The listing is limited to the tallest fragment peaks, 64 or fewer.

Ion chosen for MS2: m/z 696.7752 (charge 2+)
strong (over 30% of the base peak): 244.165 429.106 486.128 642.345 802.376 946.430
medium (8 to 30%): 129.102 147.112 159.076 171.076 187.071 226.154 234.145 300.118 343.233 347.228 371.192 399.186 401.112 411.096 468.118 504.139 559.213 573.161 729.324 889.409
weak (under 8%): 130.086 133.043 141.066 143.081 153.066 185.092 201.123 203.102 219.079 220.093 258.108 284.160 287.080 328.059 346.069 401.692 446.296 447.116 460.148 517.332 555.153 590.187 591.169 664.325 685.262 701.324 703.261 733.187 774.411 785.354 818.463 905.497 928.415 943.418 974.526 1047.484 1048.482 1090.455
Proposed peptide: C(pyrocam)DSTGSC(cam)PSDVPK (confidence 70%); something else (confidence 30%)
Peak annotations: 244.165: y2, 642.345: y6, 429.106: b4-H2O, 486.128: b5-H2O, 946.430: y9, 802.376: y7, 889.409: y8, 129.102: y1-H2O, 147.112: y1, 399.186: internal-PSDV, 343.233: y3, 226.154: y2-H2O, 504.139: b5, 159.076: internal-TG, 300.118: internal-PSD, 573.161: b6-H2O, 928.415: y9-H2O, 130.086: y1-NH3, 460.148: internal-C(cam)PSD, 447.116: b4, 185.092: internal-PS, 591.169: b6, 346.069: b3, 733.187: b7-H2O, 141.066: internal-TG-H2O, 328.059: b3-H2O, 401.692: y7^2, 133.043: Imm-C(cam), 785.354: y7-NH3, 1047.484: y10

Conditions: Proteolytic enzyme: trypsin. The method of fragmentation was HCD.